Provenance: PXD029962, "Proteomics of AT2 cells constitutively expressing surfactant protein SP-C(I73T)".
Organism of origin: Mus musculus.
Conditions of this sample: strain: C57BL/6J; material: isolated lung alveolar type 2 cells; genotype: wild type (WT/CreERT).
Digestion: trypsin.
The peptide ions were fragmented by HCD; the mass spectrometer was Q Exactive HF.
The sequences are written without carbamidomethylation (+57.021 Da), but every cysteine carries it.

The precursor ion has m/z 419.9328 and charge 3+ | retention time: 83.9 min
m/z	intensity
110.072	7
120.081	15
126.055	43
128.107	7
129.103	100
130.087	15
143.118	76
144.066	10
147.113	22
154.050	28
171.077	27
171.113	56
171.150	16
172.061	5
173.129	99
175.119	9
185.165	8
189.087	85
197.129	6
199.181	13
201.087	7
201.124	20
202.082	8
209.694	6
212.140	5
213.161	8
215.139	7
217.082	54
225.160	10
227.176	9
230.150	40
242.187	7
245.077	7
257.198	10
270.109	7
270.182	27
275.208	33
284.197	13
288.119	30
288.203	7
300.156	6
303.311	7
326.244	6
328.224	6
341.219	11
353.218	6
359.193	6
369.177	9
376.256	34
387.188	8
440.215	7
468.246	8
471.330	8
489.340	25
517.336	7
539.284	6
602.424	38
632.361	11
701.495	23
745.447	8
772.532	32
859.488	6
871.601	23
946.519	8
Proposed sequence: SEAVVAVLLTKK (confidence 99%)
Mass error: +4.9 ppm
Bond coverage: 10 of 11
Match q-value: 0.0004
Protein: Fatty acid synthase (Fasn, P19096)
Protein's organism: Mus musculus
Neutral mass: 1256.777 Da
Order not shown by the fragments: S1-E2
Matched peaks:
129.103 → y1-H2O
130.087 → y1-NH3
147.113 → y1
189.087 → a2
217.082 → b2
257.198 → y2-H2O
270.109 → b3-H2O
270.182 → int AVV
275.208 → y2
284.197 → int AVL
288.119 → b3
300.156 → int EAV
326.244 → int VLL
328.224 → int LLT
341.219 → int AVVA
359.193 → a4
369.177 → b4-H2O
376.256 → y3
387.188 → b4
468.246 → b5-H2O
471.330 → y4-H2O
489.340 → y4
539.284 → b6-H2O
602.424 → y5
701.495 → y6
772.532 → y7
871.601 → y8
Further peaks fit a co-eluting peptide: SLLSNLDEIKK (3+), giving b2 201.124, y4 517.336, y5 632.361, y6 745.447, y7 859.488, y8 946.519